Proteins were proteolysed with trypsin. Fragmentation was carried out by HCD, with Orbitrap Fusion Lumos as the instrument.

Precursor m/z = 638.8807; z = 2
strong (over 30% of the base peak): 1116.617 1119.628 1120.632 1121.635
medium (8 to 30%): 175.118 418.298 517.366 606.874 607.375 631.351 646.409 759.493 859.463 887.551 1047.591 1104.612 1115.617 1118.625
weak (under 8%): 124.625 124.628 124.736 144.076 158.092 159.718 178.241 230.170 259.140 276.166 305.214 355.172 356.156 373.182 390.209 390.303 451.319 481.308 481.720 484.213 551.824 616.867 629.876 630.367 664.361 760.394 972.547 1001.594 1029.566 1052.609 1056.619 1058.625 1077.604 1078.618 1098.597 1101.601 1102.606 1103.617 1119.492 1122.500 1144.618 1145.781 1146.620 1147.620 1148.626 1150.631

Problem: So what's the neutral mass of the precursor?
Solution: Result 1275.747 Da; calc: (m/z − 1.00728) × 2.

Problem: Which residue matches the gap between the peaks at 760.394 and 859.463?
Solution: The spacing of 99.069 matches valine (V), whose residue mass is 99.068.

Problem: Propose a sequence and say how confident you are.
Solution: (+304.21)-LVELQNTR
Match probability: 99%

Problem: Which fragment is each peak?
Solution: b3+ (646.409), y7+ (859.463), y5+ (631.351), b1+ (418.298), b2+ (517.366), b4+ (759.493), b5+ (887.551), y1+ (175.118), precursor-NH3++ (630.367), tag ion (305.214), y6+ (760.394), b6+ (1001.594), a1+ (390.303), y2-NH3+ (259.140), precursor-H2O++ (629.876), y3-NH3+ (373.182), y1-NH3+ (158.092), y2+ (276.166), y3+ (390.209)

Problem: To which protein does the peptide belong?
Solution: Threonine--tRNA ligase, mitochondrial (TARS2, Q9BW92), residues 703 to 710.

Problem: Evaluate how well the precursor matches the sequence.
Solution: The mass error is -0.2 ppm, as the calculated m/z is 638.8808.

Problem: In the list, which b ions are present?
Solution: b1, b2, b3, b4, b5 and b6.

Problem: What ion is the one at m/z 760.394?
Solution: m/z 760.394 corresponds to y6+, i.e. the last 6 residues (ELQNTR), charge 1+.